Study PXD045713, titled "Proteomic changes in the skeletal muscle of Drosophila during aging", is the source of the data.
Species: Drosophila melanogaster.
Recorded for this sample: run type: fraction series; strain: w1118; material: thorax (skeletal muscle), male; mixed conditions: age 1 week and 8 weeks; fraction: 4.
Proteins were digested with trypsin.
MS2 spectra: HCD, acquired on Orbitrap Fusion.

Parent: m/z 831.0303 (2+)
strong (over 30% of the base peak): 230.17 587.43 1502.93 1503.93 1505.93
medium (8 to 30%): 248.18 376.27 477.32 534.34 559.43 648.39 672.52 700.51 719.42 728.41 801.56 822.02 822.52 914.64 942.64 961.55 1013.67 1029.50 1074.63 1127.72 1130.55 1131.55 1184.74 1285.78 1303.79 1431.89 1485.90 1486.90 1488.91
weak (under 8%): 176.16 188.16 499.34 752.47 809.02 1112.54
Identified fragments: 376.27 is y1, 477.32 is y2, 534.34 is y3, 648.39 is y4, 719.42 is y5, 961.55 is y7, 1074.63 is y8, 587.43 is b1, 700.51 is b2, 942.64 is b4, 1013.67 is b5, 1127.72 is b6, 1184.74 is b7, 1285.78 is b8, 559.43 is a1, 672.52 is a2, 801.56 is a3, 914.64 is a4, 822.02 is prec-H2O²⁺, 822.52 is prec-NH3²⁺, 230.17 is tag ion
Possible peptides:
  [TMT6plex]-K[TMT6plex]LEIANGTK[TMT6plex], probability 99%
Formula: C66[13C]12H136N15[15N]3O20 | Theoretical neutral mass: 1660.0492 Da | Precursor error: -1.9 ppm | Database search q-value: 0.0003 | Neutral mass: 1660.046 Da